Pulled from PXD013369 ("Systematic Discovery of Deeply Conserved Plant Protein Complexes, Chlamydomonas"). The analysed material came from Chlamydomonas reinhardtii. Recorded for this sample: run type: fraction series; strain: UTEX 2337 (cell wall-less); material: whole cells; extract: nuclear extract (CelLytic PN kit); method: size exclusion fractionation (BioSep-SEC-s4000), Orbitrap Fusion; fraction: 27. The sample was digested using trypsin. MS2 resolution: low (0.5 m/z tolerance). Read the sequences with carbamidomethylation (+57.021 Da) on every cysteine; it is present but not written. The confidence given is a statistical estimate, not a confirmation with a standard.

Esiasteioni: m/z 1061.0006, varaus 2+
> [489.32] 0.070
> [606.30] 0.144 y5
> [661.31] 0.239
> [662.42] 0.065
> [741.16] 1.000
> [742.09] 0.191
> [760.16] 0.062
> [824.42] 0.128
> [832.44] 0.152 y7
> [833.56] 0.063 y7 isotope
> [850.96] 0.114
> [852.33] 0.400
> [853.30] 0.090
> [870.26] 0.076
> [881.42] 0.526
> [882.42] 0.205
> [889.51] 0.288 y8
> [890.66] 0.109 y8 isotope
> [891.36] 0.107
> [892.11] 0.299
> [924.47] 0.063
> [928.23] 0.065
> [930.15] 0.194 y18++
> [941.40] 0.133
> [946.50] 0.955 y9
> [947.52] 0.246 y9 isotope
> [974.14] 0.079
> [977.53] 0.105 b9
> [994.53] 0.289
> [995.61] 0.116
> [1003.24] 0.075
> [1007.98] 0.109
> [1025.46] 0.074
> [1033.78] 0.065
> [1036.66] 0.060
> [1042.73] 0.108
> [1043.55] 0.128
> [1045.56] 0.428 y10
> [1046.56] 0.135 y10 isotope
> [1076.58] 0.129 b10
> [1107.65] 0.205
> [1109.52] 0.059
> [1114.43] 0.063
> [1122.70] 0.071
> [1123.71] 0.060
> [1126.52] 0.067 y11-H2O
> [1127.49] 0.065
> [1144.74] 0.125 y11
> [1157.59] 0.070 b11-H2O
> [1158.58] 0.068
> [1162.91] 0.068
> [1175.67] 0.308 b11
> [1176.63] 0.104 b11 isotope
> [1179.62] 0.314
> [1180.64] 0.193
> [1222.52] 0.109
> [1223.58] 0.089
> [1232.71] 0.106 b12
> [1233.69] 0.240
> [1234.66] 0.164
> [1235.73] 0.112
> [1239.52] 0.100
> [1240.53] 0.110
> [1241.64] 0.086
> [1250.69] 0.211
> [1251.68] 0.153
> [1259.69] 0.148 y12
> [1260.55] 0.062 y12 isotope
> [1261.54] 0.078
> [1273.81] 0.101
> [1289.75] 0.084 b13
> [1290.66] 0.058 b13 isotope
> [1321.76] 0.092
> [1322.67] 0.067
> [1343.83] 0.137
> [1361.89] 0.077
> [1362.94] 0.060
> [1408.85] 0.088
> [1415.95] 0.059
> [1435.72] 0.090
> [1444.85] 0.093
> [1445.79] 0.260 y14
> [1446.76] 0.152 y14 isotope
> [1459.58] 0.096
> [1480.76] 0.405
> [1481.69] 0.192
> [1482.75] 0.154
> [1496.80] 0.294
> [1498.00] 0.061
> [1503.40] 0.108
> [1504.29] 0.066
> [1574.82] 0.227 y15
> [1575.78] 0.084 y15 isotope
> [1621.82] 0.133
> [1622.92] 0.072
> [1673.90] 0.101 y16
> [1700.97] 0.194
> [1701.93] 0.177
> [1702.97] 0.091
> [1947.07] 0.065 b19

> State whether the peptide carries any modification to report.
No, none.

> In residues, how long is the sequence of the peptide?
Residue count: 20.

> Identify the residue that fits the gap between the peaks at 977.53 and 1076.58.
Subtraction gives 99.05, which matches the residue mass of valine (V) (99.07).

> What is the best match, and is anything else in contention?
YVGQVEGEDVVGGPEGCTLR
Confidence: near certain

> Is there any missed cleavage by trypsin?
Count: 0.

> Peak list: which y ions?
y5, y7, y8, y9, y10, y11, y12, y14, y15, y16 and y18.

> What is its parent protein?
S1 motif domain-containing protein (CHLRE_09g403182v5, A0A2K3DF59), residues 392 to 411.

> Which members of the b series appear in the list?
b9, b10, b11, b12, b13 and b19.